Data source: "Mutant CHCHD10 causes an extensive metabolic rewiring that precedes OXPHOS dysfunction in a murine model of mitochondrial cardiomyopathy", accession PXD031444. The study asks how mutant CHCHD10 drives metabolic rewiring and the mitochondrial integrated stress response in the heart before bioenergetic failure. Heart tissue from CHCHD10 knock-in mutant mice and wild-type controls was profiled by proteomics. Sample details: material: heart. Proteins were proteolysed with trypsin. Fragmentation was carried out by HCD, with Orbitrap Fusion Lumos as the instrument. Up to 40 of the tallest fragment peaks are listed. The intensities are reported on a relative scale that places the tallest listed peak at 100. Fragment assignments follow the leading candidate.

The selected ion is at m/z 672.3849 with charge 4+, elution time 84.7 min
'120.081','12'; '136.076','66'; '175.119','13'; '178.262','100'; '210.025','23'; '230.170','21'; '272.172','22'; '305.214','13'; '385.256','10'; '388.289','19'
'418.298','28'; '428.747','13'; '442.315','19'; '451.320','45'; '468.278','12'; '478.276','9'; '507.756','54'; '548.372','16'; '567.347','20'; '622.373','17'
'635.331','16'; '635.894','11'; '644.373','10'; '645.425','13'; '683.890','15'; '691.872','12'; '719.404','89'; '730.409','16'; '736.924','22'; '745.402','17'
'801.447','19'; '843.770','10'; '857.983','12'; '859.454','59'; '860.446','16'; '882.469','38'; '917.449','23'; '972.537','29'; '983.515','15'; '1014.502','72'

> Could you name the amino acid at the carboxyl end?
The residue is lysine (K).

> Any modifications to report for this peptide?
Yes, modified as follows: a TMTpro tag on the N-terminus, carbamidomethylation on C10, a TMTpro tag on K13 and a TMTpro tag on K14.

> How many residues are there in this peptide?
A total of 14 residues.

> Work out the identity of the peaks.
451.320 → y(1)
442.315 → y(2)++
635.894 → y(5)++
736.924 → y(7)++
801.447 → y(8)++
857.983 → y(9)++
468.278 → b(1)
567.347 → b(2)
730.409 → b(3)
859.454 → b(4)
972.537 → b(5)
136.076 → Y immonium
305.214 → whole tag

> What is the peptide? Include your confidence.
(+304.21)-YVYELLESDC(+57.02)NLK(+304.21)K(+304.21) (confidence 0.90)

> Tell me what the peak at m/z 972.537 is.
m/z: 972.537 | Ion: b(5) | Description: the first 5 residues (YVYEL), charge 1+

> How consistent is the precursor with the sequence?
Using the theoretical m/z of 672.3790, one obtains an error of +8.8 ppm.